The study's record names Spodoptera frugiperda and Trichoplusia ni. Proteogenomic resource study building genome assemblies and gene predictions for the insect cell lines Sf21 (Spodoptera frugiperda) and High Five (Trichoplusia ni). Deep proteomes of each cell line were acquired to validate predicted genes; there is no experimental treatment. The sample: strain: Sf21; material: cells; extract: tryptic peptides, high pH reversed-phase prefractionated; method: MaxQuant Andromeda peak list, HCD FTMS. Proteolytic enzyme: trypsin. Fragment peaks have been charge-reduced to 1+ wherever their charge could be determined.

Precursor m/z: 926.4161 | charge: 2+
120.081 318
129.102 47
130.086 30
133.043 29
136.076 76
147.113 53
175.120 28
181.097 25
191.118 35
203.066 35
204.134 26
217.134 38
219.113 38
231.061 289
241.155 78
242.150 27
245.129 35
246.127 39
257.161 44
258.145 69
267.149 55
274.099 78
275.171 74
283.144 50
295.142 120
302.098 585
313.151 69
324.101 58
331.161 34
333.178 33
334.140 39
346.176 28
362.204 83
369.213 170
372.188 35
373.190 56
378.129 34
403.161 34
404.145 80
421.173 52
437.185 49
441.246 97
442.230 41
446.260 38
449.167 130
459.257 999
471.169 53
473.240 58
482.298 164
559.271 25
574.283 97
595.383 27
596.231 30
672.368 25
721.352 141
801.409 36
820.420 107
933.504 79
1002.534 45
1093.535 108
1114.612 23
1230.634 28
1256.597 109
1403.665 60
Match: DDAFFYC[Carbamidomethyl]LVFDPSQK
Estimated probability: 99%
Elemental formula: C86H118N18O26S
Calculated monoisotopic mass: 1850.8185 Da
Precursor error: -0.5 ppm
Share of listed intensity explained: 76%
Cleavages seen: 13 of 14
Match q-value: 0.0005
Neutral mass: 1850.818 Da
Order not shown by the fragments: none
Marked peaks: 120.081 (immonium F); 129.102 (y1-H2O); 130.086 (y1-NH3); 133.043 (immonium C(cam)); 136.076 (immonium Y); 147.113 (y1); 191.118 (internal AF-CO); 203.066 (a2); 219.113 (internal AF); 231.061 (b2); 257.161 (y2-H2O); 258.145 (y2-NH3); 267.149 (internal FF-CO); 275.171 (y2); 295.142 (internal FF); 302.098 (b3); 313.151 (internal PSQ); 324.101 (internal YC[Carbamidomethyl]); 334.140 (internal DAF); 362.204 (y3); 373.190 (internal C[Carbamidomethyl]LV); 421.173 (a4); 437.185 (internal YC[Carbamidomethyl]L); 441.246 (y4-H2O); 442.230 (y4-NH3); 449.167 (b4); 459.257 (y4); 471.169 (internal FYC[Carbamidomethyl]); 574.283 (y5); 596.231 (b5); 721.352 (y6); 820.420 (y7); 933.504 (y8); 1093.535 (y9); 1256.597 (y10); 1403.665 (y11)